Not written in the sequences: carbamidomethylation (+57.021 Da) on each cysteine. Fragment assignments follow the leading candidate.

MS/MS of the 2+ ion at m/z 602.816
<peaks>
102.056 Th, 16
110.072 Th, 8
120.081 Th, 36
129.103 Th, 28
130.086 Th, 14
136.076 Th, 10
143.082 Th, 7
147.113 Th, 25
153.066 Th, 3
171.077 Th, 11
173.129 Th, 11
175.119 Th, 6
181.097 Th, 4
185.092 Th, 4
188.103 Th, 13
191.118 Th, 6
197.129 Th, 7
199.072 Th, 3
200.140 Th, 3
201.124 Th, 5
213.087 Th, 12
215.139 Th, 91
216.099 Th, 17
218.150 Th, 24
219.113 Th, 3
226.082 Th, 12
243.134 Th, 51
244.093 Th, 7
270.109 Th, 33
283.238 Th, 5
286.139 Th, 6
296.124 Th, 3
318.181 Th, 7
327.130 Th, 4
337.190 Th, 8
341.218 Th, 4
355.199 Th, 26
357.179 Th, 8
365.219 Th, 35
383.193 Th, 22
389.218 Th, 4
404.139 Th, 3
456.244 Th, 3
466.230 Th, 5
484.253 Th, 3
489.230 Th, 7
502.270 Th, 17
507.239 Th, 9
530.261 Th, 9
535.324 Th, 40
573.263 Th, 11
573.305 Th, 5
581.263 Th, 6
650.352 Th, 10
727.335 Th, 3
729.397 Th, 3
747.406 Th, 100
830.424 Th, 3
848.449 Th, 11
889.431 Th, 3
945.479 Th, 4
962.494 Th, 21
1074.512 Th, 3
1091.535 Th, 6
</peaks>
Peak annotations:
y1 +K	147.11
y2 +A	218.15
y3 +F	365.22
y5 +GL	535.32
y6 +D	650.35
y7 +P	747.41
y8 +T	848.45
y9 +N	962.49
y10 +E	1091.54
b2 +IE	243.13
b3 +N	357.18
b7	727.34
y1-18	129.10
y1-17	130.09
y2-18	200.14
y2-17	201.12
y7-18	729.40
y9-17	945.48
y10-17	1074.51
a2	215.14
internal-PD-28	185.09
internal-NT-28	188.10
internal-FA-28	191.12
internal-PD	213.09
internal-NT	216.10
internal-FA	219.11
internal-EN-18	226.08
internal-EN	244.09
internal-PDG	270.11
internal-DGL	286.14
internal-GLF	318.18
internal-PDGL	383.19
internal-GLFA	389.22
internal-PDGLF	530.26
imm. E	102.06
imm. F	120.08
Call: IENTPDGLFAK (confidence 99%)
Monoisotopic mass: 1203.6136 Da; Intensity explained: 78%; Backbone bonds with an ion: 10 of 10; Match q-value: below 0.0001

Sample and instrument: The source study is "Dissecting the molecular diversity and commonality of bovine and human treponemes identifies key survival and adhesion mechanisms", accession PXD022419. Conditions of this sample: material: cell pellet. The protease here was trypsin. The instrument was Q Exactive.